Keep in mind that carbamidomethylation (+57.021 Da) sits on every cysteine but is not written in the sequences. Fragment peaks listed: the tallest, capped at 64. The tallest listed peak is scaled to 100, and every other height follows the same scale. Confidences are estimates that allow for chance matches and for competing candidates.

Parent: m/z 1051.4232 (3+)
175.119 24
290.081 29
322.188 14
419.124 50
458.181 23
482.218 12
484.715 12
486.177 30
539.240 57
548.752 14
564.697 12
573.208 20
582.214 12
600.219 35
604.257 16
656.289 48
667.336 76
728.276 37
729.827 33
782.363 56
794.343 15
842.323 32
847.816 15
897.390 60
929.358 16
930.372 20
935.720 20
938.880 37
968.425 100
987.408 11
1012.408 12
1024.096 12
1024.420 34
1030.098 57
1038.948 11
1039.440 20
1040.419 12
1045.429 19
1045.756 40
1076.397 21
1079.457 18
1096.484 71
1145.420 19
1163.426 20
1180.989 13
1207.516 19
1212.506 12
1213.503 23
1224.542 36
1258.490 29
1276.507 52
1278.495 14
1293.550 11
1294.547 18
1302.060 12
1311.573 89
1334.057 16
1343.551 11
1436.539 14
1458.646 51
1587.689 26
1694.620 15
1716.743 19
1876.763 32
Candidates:
#1 STCHNQNSM(ox)SICEEFSQQADDKGCFR, probability 99%
PTMs: oxidation on M9; Elemental formula: C124H190N40O49S4; Calculated mass: 3151.2488 Da; Mass error: -0.3 ppm; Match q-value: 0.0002; From protein: Pregnancy zone protein (Pzp, Q61838); Residues: 275-300; Taxon: Mus musculus
Identified fragments:
y(1) 175.119
internal CE 290.081
y(2) 322.188
internal CEE 419.124
a(4) 458.181
y(3) 482.218
y(8)++ 484.715
b(4) 486.177
y(4) 539.240
y(9)++ 548.752
b(10)-H2O++ 573.208
b(10)++ 582.214
b(5) 600.219
y(10)-NH3++ 604.257
y(11)++ 656.289
y(5) 667.336
b(6) 728.276
y(12)++ 729.827
y(6) 782.363
y(13)++ 794.343
b(7) 842.323
b(14)++ 847.816
y(7) 897.390
b(8) 929.358
y(15)-NH3++ 930.372
y(15)++ 938.880
y(8) 968.425
p-CH4SO+++ 1030.098
y(17)++ 1038.948
p-H2O+++ 1045.429
p-NH3+++ 1045.756
b(9) 1076.397
y(9)-NH3 1079.457
y(9) 1096.484
b(10)-H2O 1145.420
b(10) 1163.426
y(10)-NH3 1207.516
b(11)-CH4SO 1212.506
y(10) 1224.542
b(11)-H2O 1258.490
b(11) 1276.507
y(11)-NH3 1294.547
y(11) 1311.573
y(22)++ 1334.057
b(12) 1436.539
y(12) 1458.646
y(13) 1587.689
b(14) 1694.620
y(14) 1716.743
y(15) 1876.763

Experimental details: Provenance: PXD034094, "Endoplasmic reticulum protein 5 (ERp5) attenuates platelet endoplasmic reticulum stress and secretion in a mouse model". Sample origin: Mus musculus. Washed mouse platelets stimulated with thrombin (0.5 U/ml, 5 min); releasate and pellet lysed in SDC, reduced, alkylated, trypsin-digested, StageTip cleanup; nanoLC C18 50 cm, 70 min gradient, Orbitrap DDA top-20 HCD. Sample details: genotype: wild type; material: platelet releasate; treatment: thrombin 0.5 U/ml; time: 5 min; sex: male. The peptides result from digestion with trypsin. Acquisition details: instrument Q Exactive HF, fragmentation HCD.